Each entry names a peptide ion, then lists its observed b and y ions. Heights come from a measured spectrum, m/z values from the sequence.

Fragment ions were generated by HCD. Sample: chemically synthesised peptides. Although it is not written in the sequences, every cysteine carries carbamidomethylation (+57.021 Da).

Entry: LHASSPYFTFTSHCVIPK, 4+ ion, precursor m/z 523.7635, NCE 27
147.113 , 90 <y1>
244.166 , 1000 <y2>
251.150 , 160 <b2>
297.156 , 370 <b6^2+>
322.187 , 90 <b3>
357.250 , 70 <y3>
377.207 , 60 <y6^2+>
378.687 , 40 <b7^2+>
397.206 , 20 <y10^3+>
409.219 , 50 <b4>
420.723 , 110 <y7^2+>
446.229 , 60 <y11^3+>
452.222 , 30 <b8^2+>
471.247 , 320 <y8^2+>
496.251 , 810 <b5>
502.745 , 40 <b9^2+>
532.934 , 110 <y13^3+>
544.781 , 620 <y9^2+>
576.280 , 30 <b10^2+>
593.304 , 280 <b6>
595.305 , 930 <y10^2+>
616.349 , 80 <y5>
660.321 , 240 <y17^3+>
668.840 , 860 <y11^2+>
750.371 , 130 <y12^2+>
753.408 , 80 <y6>
756.367 , 630 <b7>
840.440 , 120 <y7>
903.436 , 80 <b8>
941.487 , 150 <y8>
1004.484 , 20 <b9>
1088.556 , 80 <y9>
1189.603 , 30 <y10>

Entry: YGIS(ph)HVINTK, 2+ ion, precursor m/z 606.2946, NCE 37
147.113 , 1000 <y1>
221.092 , 340 <b2>
248.160 , 670 <y2>
356.211 , 150 <y6^2+>
362.203 , 620 <y3>
475.287 , 640 <y4>
574.356 , 430 <y5>
711.415 , 210 <y6>
964.429 , 100 <b8>

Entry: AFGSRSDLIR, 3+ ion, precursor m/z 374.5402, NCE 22
175.119 , 10 <y1>
219.113 , 40 <b2>
401.287 , 20 <y3>
423.743 , 20 <y7^2+>
452.254 , 1000 <y8^2+>
525.788 , 220 <y9^2+>

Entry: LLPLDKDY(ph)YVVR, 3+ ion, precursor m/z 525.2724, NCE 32
175.119 , 80 <y1>
227.175 , 130 <b2>
274.187 , 60 <y2>
373.256 , 60 <y3>
511.739 , 140 <y7^2+>
536.319 , 60 <y4>
569.252 , 380 <y8^2+>
625.794 , 430 <y9^2+>
674.321 , 1000 <y10^2+>
730.863 , 20 <y11^2+>
779.349 , 90 <y5>
894.376 , 160 <y6>
1022.471 , 80 <y7>
1137.498 , 120 <y8>
1250.582 , 30 <y9>

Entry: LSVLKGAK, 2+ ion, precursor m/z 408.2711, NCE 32
147.113 , 230 <y1>
201.123 , 390 <b2>
218.150 , 50 <y2>
258.679 , 20 <y5^2+>
275.171 , 640 <y3>
300.192 , 120 <b3>
308.213 , 160 <y6^2+>
351.729 , 300 <y7^2+>
403.266 , 590 <y4>
516.350 , 790 <y5>
598.392 , 30 <b6>
615.419 , 580 <y6>
669.429 , 20 <b7>
702.451 , 1000 <y7>

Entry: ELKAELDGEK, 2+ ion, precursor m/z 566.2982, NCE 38
147.113 , 420 <y1>
243.134 , 50 <b2>
276.155 , 70 <y2>
333.177 , 740 <y3>
371.229 , 20 <b3>
442.266 , 120 <b4>
445.235 , 280 <y8^2+>
448.204 , 290 <y4>
501.777 , 50 <y9^2+>
561.288 , 330 <y5>
571.309 , 30 <b5>
684.393 , 10 <b6>
690.330 , 350 <y6>
761.368 , 1000 <y7>
856.441 , 10 <b8>
889.463 , 310 <y8>
1002.547 , 10 <y9>

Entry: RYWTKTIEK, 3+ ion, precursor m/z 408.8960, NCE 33
147.113 , 660 <y1>
276.155 , 480 <y2>
309.695 , 20 <y5^2+>
320.172 , 160 <b2>
368.200 , 30 <b5^2+>
389.239 , 120 <y3>
418.724 , 110 <b6^2+>
453.258 , 40 <y7^2+>
475.266 , 1000 <b7^2+>
490.287 , 230 <y4>
506.251 , 200 <b3>
607.299 , 220 <b4>
618.382 , 100 <y5>
735.394 , 180 <b5>
836.441 , 50 <b6>